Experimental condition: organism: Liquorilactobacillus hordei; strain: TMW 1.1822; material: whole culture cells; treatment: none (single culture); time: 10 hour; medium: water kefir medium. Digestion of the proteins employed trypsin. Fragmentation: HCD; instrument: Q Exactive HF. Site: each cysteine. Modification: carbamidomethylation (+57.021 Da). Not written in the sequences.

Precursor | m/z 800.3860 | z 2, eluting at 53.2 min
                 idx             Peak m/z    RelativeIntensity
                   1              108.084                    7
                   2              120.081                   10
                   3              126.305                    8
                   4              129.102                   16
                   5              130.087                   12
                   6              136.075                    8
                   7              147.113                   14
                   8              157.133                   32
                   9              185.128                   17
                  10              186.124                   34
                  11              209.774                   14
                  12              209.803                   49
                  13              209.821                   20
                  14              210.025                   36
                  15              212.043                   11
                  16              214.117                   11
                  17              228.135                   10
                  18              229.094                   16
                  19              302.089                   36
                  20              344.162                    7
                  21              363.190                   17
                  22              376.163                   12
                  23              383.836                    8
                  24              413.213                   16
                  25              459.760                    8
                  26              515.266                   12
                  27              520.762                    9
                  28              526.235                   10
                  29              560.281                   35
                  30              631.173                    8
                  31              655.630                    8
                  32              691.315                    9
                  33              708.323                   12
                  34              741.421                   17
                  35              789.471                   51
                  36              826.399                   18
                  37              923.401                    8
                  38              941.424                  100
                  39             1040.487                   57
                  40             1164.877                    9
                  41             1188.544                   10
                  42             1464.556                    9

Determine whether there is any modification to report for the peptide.
Modified: yes (deamidation on N7).

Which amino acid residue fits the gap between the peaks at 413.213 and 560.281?
A residue mass of 147.068, that of phenylalanine (F), matches the observed gap of 147.068.

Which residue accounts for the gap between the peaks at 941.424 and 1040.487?
A difference of 99.063 is observed; it matches valine (V), residue mass 99.068.

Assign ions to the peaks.
y1 at 147.113 | y3 at 363.190 | y7 at 826.399 | y8 at 941.424 | y9 at 1040.487 | y12++ at 708.323 | b2 at 185.128 | b4 at 413.213 | b5 at 560.281 | y1-H2O at 129.102 | y1-NH3 at 130.087 | y8-H2O at 923.401 | a2 at 157.133 | int GK at 186.124 | int LN at 228.135 | int NN at 229.094 | int NNF at 376.163 | imm(F) at 120.081 | imm(Y) at 136.075

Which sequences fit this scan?
ALNNFVN(deam)GKYDSEK [99%]

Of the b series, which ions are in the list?
b2, b4 and b5.

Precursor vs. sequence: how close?
The m/z should be 800.3861 in theory, so the error is -0.1 ppm.